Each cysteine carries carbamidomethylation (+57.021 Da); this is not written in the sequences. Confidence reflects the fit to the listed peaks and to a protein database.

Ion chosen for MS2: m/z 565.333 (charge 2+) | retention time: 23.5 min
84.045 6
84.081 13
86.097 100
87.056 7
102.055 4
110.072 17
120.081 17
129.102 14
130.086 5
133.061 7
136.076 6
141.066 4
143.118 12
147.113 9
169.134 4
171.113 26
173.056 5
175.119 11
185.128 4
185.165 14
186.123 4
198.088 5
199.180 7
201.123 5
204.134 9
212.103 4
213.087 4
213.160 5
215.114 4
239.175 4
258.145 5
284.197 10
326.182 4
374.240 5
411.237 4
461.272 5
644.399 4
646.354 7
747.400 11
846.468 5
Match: VAIVTGGASGIGK (very strong)
PTMs: none | Chemical formula: C49H88N14O16 | Calculated monoisotopic mass: 1128.6503 Da | Backbone bonds with an ion: 8 of 12 | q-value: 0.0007
Fragment annotation: 147.113 (y1), 204.134 (y2), 374.240 (y4), 461.272 (y5), 646.354 (y8), 747.400 (y9), 846.468 (y10), 171.113 (b2), 284.197 (b3), 129.102 (y1-H2O), 130.086 (y1-NH3), 186.123 (y2-H2O), 258.145 (y6-NH3²⁺), 143.118 (a2), 185.128 (internal-AI), 185.165 (internal-IV-CO), 201.123 (internal-VT), 213.160 (internal-IV), 84.081 (immonium K-NH3), 86.097 (immonium L/I)

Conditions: The protein sample was treated with trypsin for digestion. Precursors were fragmented using HCD.